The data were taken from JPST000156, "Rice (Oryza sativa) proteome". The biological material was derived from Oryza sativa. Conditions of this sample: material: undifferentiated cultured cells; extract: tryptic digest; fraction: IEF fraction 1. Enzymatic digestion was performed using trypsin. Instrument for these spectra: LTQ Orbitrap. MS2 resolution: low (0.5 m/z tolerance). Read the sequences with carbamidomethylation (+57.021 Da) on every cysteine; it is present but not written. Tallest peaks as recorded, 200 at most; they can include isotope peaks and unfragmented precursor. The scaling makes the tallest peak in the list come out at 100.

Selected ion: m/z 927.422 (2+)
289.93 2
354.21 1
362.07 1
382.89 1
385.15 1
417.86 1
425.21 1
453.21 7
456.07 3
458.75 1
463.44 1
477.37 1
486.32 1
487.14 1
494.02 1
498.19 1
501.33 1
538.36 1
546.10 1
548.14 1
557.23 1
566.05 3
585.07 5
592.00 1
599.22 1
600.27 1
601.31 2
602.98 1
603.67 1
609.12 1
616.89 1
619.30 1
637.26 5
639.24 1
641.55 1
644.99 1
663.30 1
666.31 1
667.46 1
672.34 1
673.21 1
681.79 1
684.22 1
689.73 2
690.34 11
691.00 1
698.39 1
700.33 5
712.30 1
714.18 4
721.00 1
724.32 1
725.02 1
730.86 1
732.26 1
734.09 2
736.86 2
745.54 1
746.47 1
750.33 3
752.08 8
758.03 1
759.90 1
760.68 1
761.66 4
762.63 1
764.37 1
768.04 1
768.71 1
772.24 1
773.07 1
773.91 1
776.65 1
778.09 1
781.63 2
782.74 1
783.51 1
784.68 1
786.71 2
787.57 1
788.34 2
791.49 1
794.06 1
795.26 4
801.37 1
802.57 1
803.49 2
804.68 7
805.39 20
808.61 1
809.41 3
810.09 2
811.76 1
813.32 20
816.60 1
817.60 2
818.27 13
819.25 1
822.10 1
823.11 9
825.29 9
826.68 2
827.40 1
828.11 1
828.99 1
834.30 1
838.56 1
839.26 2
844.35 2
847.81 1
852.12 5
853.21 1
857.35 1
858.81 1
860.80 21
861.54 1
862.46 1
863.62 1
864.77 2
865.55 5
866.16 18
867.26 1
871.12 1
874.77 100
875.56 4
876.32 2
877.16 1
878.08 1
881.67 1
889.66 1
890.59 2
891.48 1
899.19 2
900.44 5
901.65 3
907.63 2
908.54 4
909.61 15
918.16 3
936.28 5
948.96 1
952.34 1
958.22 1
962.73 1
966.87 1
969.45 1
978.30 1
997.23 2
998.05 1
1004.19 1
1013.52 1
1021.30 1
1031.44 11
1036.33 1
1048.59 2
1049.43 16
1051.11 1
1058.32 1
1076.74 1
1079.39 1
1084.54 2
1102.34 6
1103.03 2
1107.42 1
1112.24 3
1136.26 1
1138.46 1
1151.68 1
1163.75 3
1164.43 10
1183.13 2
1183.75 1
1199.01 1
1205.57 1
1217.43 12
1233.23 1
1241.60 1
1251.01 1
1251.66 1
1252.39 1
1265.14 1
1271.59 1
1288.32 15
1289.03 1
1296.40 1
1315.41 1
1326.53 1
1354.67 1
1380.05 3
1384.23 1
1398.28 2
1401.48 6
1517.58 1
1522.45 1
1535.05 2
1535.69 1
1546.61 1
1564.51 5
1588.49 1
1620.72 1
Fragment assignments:
  456.07 y4
  690.34 y6 +SF
  1031.44 y9 +IID
  1102.34 y10 +A
  1217.43 y11 +D
  1288.32 y12 +A
  1401.48 y13 +L
  1564.51 y14 +Y
  453.21 b3 +CEY
  566.05 b4 +L
  637.26 b5 +A
  752.08 b6 +D
  823.11 b7 +A
  936.28 b8 +I
  1049.43 b9 +I
  1164.43 b10 +D
  825.29 b14^2
  874.77 b15^2 +V
  585.07 y5-18
  900.44 y8-18
  795.26 a7
  805.39 y7 or b7-18
Best match: CEYLADAIIDSFHNVS (prob. 99%)
Molecular formula: C81H120N20O28S | Backbone bonds with an ion: 12 of 15 | Protein match: Aspartate aminotransferase (Os02g0797500, Q6KAJ2) | Residues: 443-458 | Protein's organism: Oryza sativa | Stretches of unproven order: C1-E2, S11-F12, H13-N14